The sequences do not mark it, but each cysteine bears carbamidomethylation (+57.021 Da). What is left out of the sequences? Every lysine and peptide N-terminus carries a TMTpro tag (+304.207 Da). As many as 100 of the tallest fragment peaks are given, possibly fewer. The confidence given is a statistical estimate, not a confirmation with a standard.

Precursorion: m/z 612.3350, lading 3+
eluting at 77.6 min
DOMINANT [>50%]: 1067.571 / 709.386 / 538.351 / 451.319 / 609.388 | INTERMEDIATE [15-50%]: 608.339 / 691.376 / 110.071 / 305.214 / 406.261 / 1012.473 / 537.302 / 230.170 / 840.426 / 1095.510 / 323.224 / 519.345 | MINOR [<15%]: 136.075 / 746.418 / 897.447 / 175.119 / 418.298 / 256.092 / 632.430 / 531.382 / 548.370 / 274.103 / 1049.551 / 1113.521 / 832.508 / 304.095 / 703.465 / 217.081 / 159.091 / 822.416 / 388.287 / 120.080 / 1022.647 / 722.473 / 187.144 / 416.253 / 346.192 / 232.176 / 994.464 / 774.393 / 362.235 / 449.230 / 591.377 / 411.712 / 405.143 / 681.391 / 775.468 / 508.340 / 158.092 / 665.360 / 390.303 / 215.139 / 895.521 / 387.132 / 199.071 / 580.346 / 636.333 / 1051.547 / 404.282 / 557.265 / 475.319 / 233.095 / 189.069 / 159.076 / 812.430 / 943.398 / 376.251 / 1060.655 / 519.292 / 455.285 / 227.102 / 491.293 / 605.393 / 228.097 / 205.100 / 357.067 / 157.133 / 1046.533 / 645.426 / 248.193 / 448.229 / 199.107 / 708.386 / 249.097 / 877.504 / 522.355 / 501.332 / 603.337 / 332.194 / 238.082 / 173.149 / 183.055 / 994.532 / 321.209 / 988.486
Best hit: TMATMGDTLASK
How sure: very high
Modifications: only the fixed ones | Molecular formula: C65[13C]14H137N15[15N]4O25S2 | Matched intensity: 55% | Bond coverage: 11 of 11 | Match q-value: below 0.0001 | Source protein: Protein transport protein Sec16A (Sec16a, E9QAT4) | Measured neutral mass: 1833.983 Da
Annotation: 451.319: y1 +K | 538.351: y2 +S | 609.388: y3 +A | 722.473: y4 +L | 406.261: b1 +T | 537.302: b2 +M | 608.339: b3 +A | 709.386: b4 +T | 840.426: b5 +M | 897.447: b6 +G | 1012.473: b7 +D | 1113.521: b8 +T | 591.377: y3-H2O | 519.292: b2-H2O | 691.376: b4-H2O | 822.416: b5-H2O | 994.464: b7-H2O | 1095.510: b8-H2O | 580.346: a3 | 681.391: a4 | 812.430: a5 | 159.076: internal AS | 187.144: internal TL-CO | 189.069: internal MG | 199.071: internal DT-H2O | 205.100: internal TM-CO | 215.139: internal TL | 217.081: internal DT | 233.095: internal TM | 256.092: internal GDT-H2O | 274.103: internal GDT | 304.095: internal MGD | 405.143: internal TMGD | 305.214: tag ion

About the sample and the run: The sample was obtained from Mus musculus. Sample details: material: chondrocytes; extract: total protein (unenriched); fraction: 09. Peptides were produced with trypsin as the protease. The spectra were recorded on Orbitrap Fusion Lumos.